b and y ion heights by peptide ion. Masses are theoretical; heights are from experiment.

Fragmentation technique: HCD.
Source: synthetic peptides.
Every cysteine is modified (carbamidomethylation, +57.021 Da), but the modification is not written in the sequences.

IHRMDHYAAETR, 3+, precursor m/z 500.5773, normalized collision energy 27
<pre>
MZ=175.119|INT=5 = y1
MZ=251.150|INT=4 = b2
MZ=276.167|INT=41 = y2
MZ=327.163|INT=17 = b5^2
MZ=355.677|INT=7 = y6^2
MZ=395.693|INT=69 = b6^2
MZ=405.209|INT=9 = y3
MZ=424.206|INT=17 = y7^2
MZ=476.246|INT=47 = y4
MZ=477.224|INT=48 = b7^2
MZ=512.743|INT=37 = b8^2
MZ=547.283|INT=100 = y5
MZ=612.783|INT=28 = b10^2
MZ=625.291|INT=18 = y10^2
MZ=653.319|INT=26 = b5
MZ=693.820|INT=25 = y11^2
MZ=710.347|INT=47 = y6
MZ=790.378|INT=32 = b6
MZ=847.406|INT=6 = y7
</pre>

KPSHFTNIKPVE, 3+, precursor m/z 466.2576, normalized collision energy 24
<pre>
MZ=148.060|INT=40 = y1
MZ=225.627|INT=3 = b4^2
MZ=226.155|INT=2 = b2
MZ=247.129|INT=3 = y2
MZ=299.161|INT=8 = b5^2
MZ=344.182|INT=20 = y3
MZ=349.685|INT=27 = b6^2
MZ=400.729|INT=5 = y7^2
MZ=406.706|INT=7 = b7^2
MZ=450.246|INT=27 = b4
MZ=463.248|INT=7 = b8^2
MZ=472.277|INT=14 = y4
MZ=474.263|INT=8 = y8^2
MZ=527.296|INT=4 = b9^2
MZ=542.793|INT=6 = y9^2
MZ=575.822|INT=2 = b10^2
MZ=585.361|INT=10 = y5
MZ=586.309|INT=8 = y10^2
MZ=597.314|INT=5 = b5
MZ=625.356|INT=26 = b11^2
MZ=634.835|INT=100 = y11^2
MZ=699.404|INT=23 = y6
MZ=800.451|INT=16 = y7
MZ=812.405|INT=2 = b7
MZ=925.489|INT=9 = b8
MZ=947.520|INT=3 = y8
</pre>

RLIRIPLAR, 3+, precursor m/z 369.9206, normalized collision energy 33
<pre>
MZ=175.119|INT=51 = y1
MZ=228.650|INT=17 = y4^2
MZ=246.156|INT=14 = y2
MZ=270.192|INT=67 = b2
MZ=326.734|INT=13 = b5^2
MZ=359.240|INT=23 = y3
MZ=363.243|INT=2 = y6^2
MZ=375.261|INT=4 = b6^2
MZ=383.277|INT=22 = b3
MZ=419.785|INT=17 = y7^2
MZ=431.803|INT=14 = b7^2
MZ=456.293|INT=100 = y4
MZ=467.321|INT=11 = b8^2
MZ=476.327|INT=52 = y8^2
MZ=539.378|INT=1 = b4
MZ=569.377|INT=19 = y5
MZ=749.514|INT=1 = b6
MZ=862.599|INT=1 = b7
</pre>

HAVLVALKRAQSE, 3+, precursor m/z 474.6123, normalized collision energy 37
<pre>
MZ=148.060|INT=29 = y1
MZ=209.103|INT=82 = b2
MZ=235.092|INT=18 = y2
MZ=260.666|INT=1 = b5^2
MZ=296.184|INT=1 = b6^2
MZ=308.172|INT=71 = b3
MZ=359.696|INT=5 = y6^2
MZ=363.151|INT=1 = y3
MZ=416.238|INT=7 = y7^2
MZ=421.256|INT=100 = b4
MZ=451.756|INT=10 = y8^2
MZ=494.824|INT=3 = b9^2
MZ=501.291|INT=8 = y9^2
MZ=520.324|INT=43 = b5
MZ=530.343|INT=2 = b10^2
MZ=557.833|INT=6 = y10^2
MZ=590.289|INT=24 = y5
MZ=591.361|INT=23 = b6
MZ=594.372|INT=3 = b11^2
MZ=607.367|INT=4 = y11^2
MZ=637.888|INT=1 = b12^2
MZ=642.885|INT=5 = y12^2
MZ=704.445|INT=2 = b7
MZ=718.384|INT=52 = y6
MZ=831.468|INT=33 = y7
MZ=902.505|INT=43 = y8
MZ=1001.574|INT=14 = y9
MZ=1114.658|INT=5 = y10
</pre>

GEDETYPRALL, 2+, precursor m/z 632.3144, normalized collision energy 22
<pre>
MZ=132.102|INT=8 = y1
MZ=187.071|INT=17 = b2
MZ=245.186|INT=3 = y2
MZ=302.098|INT=14 = b3
MZ=431.141|INT=12 = b4
MZ=472.324|INT=4 = y4
MZ=510.225|INT=15 = b9^2
MZ=532.189|INT=14 = b5
MZ=539.282|INT=12 = y9^2
MZ=566.767|INT=26 = b10^2
MZ=569.377|INT=100 = y5
MZ=695.252|INT=25 = b6
MZ=732.440|INT=47 = y6
MZ=792.305|INT=4 = b7
MZ=833.488|INT=38 = y7
MZ=948.406|INT=3 = b8
MZ=962.531|INT=11 = y8
MZ=1019.443|INT=11 = b9
MZ=1077.557|INT=24 = y9
MZ=1132.527|INT=8 = b10
</pre>

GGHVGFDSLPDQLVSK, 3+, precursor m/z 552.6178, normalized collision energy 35
<pre>
MZ=147.113|INT=26 = y1
MZ=234.145|INT=19 = y2
MZ=252.109|INT=27 = b3
MZ=333.213|INT=11 = y3
MZ=351.178|INT=22 = b4
MZ=379.167|INT=8 = b8^2
MZ=393.721|INT=90 = y7^2
MZ=408.199|INT=10 = b5
MZ=446.297|INT=5 = y4
MZ=450.263|INT=2 = y8^2
MZ=551.293|INT=3 = y10^2
MZ=555.267|INT=13 = b6
MZ=574.356|INT=15 = y5
MZ=670.294|INT=16 = b7
MZ=689.383|INT=24 = y6
MZ=757.326|INT=50 = b8
MZ=786.436|INT=100 = y7
MZ=870.410|INT=8 = b9
</pre>

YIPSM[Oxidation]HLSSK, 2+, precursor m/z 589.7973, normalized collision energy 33
<pre>
MZ=147.113|INT=4 = y1
MZ=234.145|INT=4 = y2
MZ=277.155|INT=10 = b2
MZ=321.177|INT=6 = y3
MZ=359.681|INT=1 = y6^2
MZ=403.197|INT=4 = y7^2
MZ=434.261|INT=5 = y4
MZ=451.724|INT=100 = y8^2
MZ=508.266|INT=2 = y9^2
MZ=571.320|INT=8 = y5
MZ=718.355|INT=5 = y6
MZ=805.387|INT=15 = y7
MZ=902.440|INT=62 = y8
</pre>

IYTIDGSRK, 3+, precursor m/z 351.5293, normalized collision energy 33
<pre>
MZ=147.113|INT=2 = y1
MZ=152.111|INT=1 = y2^2
MZ=195.627|INT=1 = y3^2
MZ=224.137|INT=5 = y4^2
MZ=277.155|INT=4 = b2
MZ=281.651|INT=3 = y5^2
MZ=303.214|INT=2 = y2
MZ=338.193|INT=5 = y6^2
MZ=378.202|INT=1 = b3
MZ=388.717|INT=3 = y7^2
MZ=390.246|INT=4 = y3
MZ=447.267|INT=84 = y4
MZ=470.248|INT=1 = y8^2
MZ=562.294|INT=100 = y5
MZ=675.378|INT=41 = y6
MZ=776.426|INT=20 = y7
</pre>

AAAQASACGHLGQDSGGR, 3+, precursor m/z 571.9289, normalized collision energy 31
<pre>
MZ=143.081|INT=28 = b2
MZ=175.119|INT=10 = y1
MZ=214.119|INT=10 = b3
MZ=342.177|INT=9 = b4
MZ=376.194|INT=19 = y4
MZ=413.214|INT=5 = b5
MZ=463.726|INT=6 = y9^2
MZ=492.236|INT=14 = y10^2
MZ=571.283|INT=53 = b7
MZ=607.770|INT=24 = y12^2
MZ=651.286|INT=56 = y13^2
MZ=676.301|INT=25 = y7
MZ=686.805|INT=100 = y14^2
MZ=741.823|INT=8 = b16^2
MZ=750.834|INT=24 = y15^2
MZ=786.353|INT=24 = y16^2
MZ=789.385|INT=15 = y8
</pre>

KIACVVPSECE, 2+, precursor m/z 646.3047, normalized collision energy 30
<pre>
MZ=148.060|INT=21 = y1
MZ=242.186|INT=2 = b2
MZ=308.091|INT=73 = y2
MZ=313.223|INT=4 = b3
MZ=336.199|INT=1 = b6^2
MZ=384.725|INT=1 = b7^2
MZ=428.241|INT=1 = b8^2
MZ=437.134|INT=5 = y3
MZ=473.254|INT=4 = b4
MZ=492.763|INT=1 = b9^2
MZ=524.166|INT=4 = y4
MZ=572.323|INT=24 = b5
MZ=621.218|INT=100 = y5
MZ=671.391|INT=84 = b6
MZ=720.287|INT=14 = y6
MZ=768.444|INT=3 = b7
MZ=855.476|INT=7 = b8
MZ=984.518|INT=29 = b9
MZ=1144.549|INT=5 = b10
</pre>

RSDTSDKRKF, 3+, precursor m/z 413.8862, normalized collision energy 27
<pre>
MZ=166.086|INT=24 = y1
MZ=289.692|INT=74 = y4^2
MZ=359.167|INT=76 = b3
MZ=441.246|INT=100 = y7^2
MZ=450.282|INT=19 = y3
MZ=460.215|INT=25 = b4
MZ=537.786|INT=19 = b9^2
MZ=578.377|INT=21 = y4
MZ=662.274|INT=89 = b6
MZ=693.404|INT=19 = y5
</pre>

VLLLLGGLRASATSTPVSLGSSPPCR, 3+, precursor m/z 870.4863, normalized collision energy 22
<pre>
MZ=175.119|INT=8 = y1
MZ=213.160|INT=17 = b2
MZ=326.244|INT=13 = b3
MZ=439.328|INT=17 = b4
MZ=529.255|INT=96 = y4
MZ=552.412|INT=19 = b5
MZ=578.793|INT=64 = y11^2
MZ=616.287|INT=28 = y5
MZ=629.316|INT=21 = y12^2
MZ=633.401|INT=8 = b13^2
MZ=703.319|INT=27 = y6
MZ=727.440|INT=11 = b15^2
MZ=760.341|INT=100 = y7
MZ=825.501|INT=19 = b17^2
MZ=869.017|INT=12 = b18^2
MZ=873.425|INT=20 = y8
MZ=954.070|INT=13 = b20^2
MZ=960.457|INT=32 = y9
MZ=1029.523|INT=25 = y21^2
MZ=1086.066|INT=13 = y22^2
MZ=1156.578|INT=62 = y11
MZ=1164.746|INT=15 = b12
MZ=1453.874|INT=41 = b15
</pre>

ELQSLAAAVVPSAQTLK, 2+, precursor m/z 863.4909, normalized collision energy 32
<pre>
MZ=147.113|INT=3 = y1
MZ=243.134|INT=5 = b2
MZ=260.197|INT=2 = y2
MZ=361.245|INT=6 = y3
MZ=371.193|INT=9 = b3
MZ=458.225|INT=9 = b4
MZ=489.303|INT=7 = y4
MZ=507.303|INT=1 = y10^2
MZ=560.340|INT=5 = y5
MZ=571.309|INT=4 = b5
MZ=642.346|INT=6 = b6
MZ=647.372|INT=4 = y6
MZ=713.383|INT=5 = b7
MZ=744.425|INT=100 = y7
MZ=784.420|INT=6 = b8
MZ=843.493|INT=43 = y8
MZ=883.488|INT=2 = b9
MZ=942.562|INT=31 = y9
MZ=1013.599|INT=35 = y10
MZ=1084.636|INT=38 = y11
MZ=1155.673|INT=41 = y12
MZ=1268.757|INT=5 = y13
MZ=1355.789|INT=8 = y14
</pre>

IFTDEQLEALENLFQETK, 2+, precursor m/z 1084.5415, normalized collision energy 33
<pre>
MZ=147.113|INT=15 = y1
MZ=248.160|INT=39 = y2
MZ=261.160|INT=73 = b2
MZ=362.207|INT=17 = b3
MZ=377.203|INT=32 = y3
MZ=477.234|INT=21 = b4
MZ=505.262|INT=62 = y4
MZ=606.277|INT=23 = b5
MZ=652.330|INT=100 = y5
MZ=734.336|INT=34 = b6
MZ=765.414|INT=34 = y6
MZ=847.420|INT=15 = b7
MZ=879.457|INT=60 = y7
MZ=976.462|INT=12 = b8
MZ=1008.500|INT=75 = y8
MZ=1047.499|INT=13 = b9
MZ=1121.584|INT=63 = y9
MZ=1192.621|INT=85 = y10
MZ=1321.663|INT=87 = y11
MZ=1434.747|INT=54 = y12
MZ=1691.849|INT=8 = y14
MZ=1806.876|INT=5 = y15
</pre>